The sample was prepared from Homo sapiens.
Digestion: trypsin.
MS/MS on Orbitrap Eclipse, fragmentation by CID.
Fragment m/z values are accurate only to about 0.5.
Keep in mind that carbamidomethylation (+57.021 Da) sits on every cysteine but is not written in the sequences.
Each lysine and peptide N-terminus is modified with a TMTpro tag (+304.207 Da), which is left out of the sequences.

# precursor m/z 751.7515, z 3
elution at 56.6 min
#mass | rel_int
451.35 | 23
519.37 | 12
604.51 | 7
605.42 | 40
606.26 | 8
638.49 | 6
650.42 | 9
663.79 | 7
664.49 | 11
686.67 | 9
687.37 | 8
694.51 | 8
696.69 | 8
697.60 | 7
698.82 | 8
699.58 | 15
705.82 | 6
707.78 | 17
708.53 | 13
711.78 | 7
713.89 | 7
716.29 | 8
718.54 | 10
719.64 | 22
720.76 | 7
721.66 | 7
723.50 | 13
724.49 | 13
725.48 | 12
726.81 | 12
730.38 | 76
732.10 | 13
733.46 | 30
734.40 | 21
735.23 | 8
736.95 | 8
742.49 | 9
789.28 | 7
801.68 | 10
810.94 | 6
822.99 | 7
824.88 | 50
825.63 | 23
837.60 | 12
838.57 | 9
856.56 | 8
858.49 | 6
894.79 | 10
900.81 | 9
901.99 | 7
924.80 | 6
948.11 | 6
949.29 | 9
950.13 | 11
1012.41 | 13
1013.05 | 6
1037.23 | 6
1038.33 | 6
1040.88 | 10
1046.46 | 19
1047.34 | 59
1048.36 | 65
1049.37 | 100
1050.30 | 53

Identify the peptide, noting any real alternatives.
CFLMACEKPGK 0.99

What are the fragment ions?
824.88 [b8++] | 605.42 [y3] | 451.35 [y1] | 699.58 [y7++] | 519.37 [y4++] | 856.56 [b4] | 606.26 [y3 isotope]

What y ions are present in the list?
y1, y3, y4 and y7.

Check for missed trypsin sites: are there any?
None present.

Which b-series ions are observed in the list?
b4 and b8.